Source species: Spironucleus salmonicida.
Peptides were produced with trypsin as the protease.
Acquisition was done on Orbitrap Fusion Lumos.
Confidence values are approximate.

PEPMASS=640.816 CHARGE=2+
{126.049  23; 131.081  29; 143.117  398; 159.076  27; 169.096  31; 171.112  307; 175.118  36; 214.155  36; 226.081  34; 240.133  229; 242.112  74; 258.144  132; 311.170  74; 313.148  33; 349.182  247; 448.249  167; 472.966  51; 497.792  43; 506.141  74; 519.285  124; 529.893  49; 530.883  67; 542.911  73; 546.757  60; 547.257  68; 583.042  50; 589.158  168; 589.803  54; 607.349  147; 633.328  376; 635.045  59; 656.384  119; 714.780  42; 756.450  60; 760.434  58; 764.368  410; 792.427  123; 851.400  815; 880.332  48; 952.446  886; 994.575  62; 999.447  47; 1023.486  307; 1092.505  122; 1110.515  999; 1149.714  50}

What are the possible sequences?
1. AVSATSMNAVSSR - 99%

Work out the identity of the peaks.
- int SA-CO, 131.081
- a2, 143.117
- int SA, 159.076
- b2, 171.112
- y1, 175.118
- b3-H2O, 240.133
- b3, 258.144
- b4-H2O, 311.170
- y3, 349.182
- y4, 448.249
- y5, 519.285
- y11-H2O^2, 546.757
- y11-H2O^2 isotope, 547.257
- y6, 633.328
- y7, 764.368
- y8, 851.400
- y9, 952.446
- y10, 1023.486
- y11-H2O, 1092.505
- y11, 1110.515

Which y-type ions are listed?
y1, y3, y4, y5, y6, y7, y8, y9, y10 and y11.

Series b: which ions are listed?
b2 and b3.